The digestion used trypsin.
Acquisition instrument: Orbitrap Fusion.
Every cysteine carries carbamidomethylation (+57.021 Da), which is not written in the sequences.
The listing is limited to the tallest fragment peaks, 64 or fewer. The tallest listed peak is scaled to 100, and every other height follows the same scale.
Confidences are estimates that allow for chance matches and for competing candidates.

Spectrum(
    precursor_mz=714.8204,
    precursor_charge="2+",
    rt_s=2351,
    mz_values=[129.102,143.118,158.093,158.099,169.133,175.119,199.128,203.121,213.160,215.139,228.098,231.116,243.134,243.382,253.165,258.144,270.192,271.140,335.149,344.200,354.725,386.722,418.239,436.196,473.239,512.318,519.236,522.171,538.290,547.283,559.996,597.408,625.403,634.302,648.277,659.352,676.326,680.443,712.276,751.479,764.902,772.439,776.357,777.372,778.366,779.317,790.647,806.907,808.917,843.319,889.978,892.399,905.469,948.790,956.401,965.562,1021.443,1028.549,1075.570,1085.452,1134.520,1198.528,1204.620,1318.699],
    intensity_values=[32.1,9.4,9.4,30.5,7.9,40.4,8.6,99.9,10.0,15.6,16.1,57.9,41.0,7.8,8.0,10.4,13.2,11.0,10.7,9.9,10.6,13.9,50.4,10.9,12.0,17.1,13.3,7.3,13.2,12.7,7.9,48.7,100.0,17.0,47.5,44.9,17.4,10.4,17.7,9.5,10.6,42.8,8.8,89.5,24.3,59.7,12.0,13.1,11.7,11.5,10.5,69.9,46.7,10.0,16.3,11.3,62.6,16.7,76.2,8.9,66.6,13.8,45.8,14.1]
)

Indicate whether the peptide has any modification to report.
Yes. The peptide carries the following: oxidation on M8.

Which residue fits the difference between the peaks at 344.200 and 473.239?
The distance between the peaks is 129.039, which fits the residue mass of glutamate (E), 129.043.

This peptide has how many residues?
The peptide has 11 residues.

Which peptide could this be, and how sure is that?
MVLELMEM[Oxidation]TCR
P(correct): 0.95

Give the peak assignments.
158.093 y1-NH3, 175.119 y1, 203.121 a2, 231.116 b2, 335.149 y2, 344.200 b3, 436.196 y3, 473.239 b4, 519.236 y4-CH4SO, 648.277 y5-CH4SO, 712.276 y5, 779.317 y6-CH4SO, 843.319 y6, 892.399 y7-CH4SO, 956.401 y7, 1021.443 y8-CH4SO, 1085.452 y8, 1198.528 y9